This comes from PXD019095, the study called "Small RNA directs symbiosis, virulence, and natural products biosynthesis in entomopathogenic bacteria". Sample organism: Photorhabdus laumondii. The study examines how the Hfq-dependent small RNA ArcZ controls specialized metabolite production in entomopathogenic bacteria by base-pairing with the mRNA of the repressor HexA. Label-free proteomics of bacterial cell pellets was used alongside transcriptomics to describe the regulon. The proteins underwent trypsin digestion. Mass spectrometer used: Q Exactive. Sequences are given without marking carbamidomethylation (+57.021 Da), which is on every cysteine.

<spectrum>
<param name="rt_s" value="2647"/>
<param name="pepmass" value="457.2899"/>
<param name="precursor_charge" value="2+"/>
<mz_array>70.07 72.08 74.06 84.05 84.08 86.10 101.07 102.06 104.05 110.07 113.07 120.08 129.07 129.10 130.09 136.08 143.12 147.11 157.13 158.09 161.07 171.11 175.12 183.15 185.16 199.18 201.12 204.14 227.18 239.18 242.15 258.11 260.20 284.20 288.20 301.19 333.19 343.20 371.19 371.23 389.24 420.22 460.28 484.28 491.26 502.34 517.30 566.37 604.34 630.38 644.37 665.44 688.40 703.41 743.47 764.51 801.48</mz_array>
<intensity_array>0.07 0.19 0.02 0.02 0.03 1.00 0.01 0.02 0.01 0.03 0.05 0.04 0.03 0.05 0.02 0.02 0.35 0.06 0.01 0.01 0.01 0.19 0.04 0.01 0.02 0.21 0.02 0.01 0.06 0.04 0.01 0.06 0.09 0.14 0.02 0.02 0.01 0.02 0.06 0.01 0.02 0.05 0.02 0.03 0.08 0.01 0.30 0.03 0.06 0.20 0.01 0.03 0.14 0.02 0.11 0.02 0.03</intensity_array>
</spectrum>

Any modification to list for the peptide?
No modification to report.

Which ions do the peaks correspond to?
147.11 = y1 +K, 260.20 = y2 +L, 389.24 = y3 +E, 460.28 = y4 +A, 517.30 = y5 +G, 630.38 = y6 +I, 743.47 = y7 +L, 171.11 = b2 +GL, 284.20 = b3 +L, 129.10 = y1-H2O, 130.09 = y1-NH3, 371.23 = y3-H2O, 143.12 = a2, 101.07 = internal-GA-CO, 129.07 = internal-GA, 199.18 = internal-LL-CO, 227.18 = internal-LL, 242.15 = internal-IGA, 258.11 = internal-GAE, 371.19 = internal-IGAE, 84.05 = immonium E-H2O, 84.08 = immonium K-NH3, 86.10 = immonium L/I, 102.06 = immonium E

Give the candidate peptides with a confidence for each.
GLLIGAELK
Certainty: secure
Could also be: n/a
Another precursor seems to contribute: GKGPLLVVIASTGR/3 at m/z 456.62, with 175.12 = y1, 333.19 = y3, 420.22 = y4, 491.26 = y5, 566.37 = b6, 604.34 = y6, 665.44 = b7, 703.41 = y7, 764.51 = b8